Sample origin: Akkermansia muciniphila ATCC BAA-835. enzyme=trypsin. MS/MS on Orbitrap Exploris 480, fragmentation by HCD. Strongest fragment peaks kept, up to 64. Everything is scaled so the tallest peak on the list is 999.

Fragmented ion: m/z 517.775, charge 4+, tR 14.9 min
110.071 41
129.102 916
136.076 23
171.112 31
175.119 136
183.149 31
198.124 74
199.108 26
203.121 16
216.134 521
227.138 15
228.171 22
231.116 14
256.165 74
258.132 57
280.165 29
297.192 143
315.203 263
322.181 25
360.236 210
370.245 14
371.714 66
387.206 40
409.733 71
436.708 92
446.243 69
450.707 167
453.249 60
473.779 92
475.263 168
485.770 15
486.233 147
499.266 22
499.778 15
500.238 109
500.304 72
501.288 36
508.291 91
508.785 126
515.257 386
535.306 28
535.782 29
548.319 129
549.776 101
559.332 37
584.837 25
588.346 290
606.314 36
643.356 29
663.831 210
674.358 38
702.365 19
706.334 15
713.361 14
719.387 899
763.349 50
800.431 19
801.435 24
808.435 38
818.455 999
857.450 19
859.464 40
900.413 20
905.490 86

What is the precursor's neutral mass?
2067.071 Da = 4 × (m/z − 1.00728).

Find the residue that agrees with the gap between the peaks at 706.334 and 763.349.
The gap is 57.015, which matches glycine (G), residue mass 57.021.

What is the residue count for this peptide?
Its length is 19 residues.

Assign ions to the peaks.
175.119 [y(1) +R], 515.257 [y(4) +PNE], 258.132 [y(4)++], 643.356 [y(5) +K], 322.181 [y(5)++], 371.714 [y(6)++ +V], 857.450 [y(7) +D], 485.770 [y(8)++ +I], 535.306 [y(9)++ +V], 584.837 [y(10)++ +V], 706.334 [b(7)], 763.349 [b(8) +G], 900.413 [b(9) +H], 450.707 [b(9)++], 500.238 [b(10)++ +V], 549.776 [b(11)++ +V], 606.314 [b(12)++ +I], 663.831 [b(13)++ +D], 713.361 [b(14)++ +V], 110.071 [H immonium], 136.076 [Y immonium]

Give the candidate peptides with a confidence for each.
SGGRGQYGHVVIDVKPNER
Certainty: 99%

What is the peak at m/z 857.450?
m/z 857.450 is identified as y(7), representing the last 7 residues (DVKPNER), charge 1+.

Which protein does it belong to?
Elongation factor G (fusA, B2UMU2), residues 523 to 541.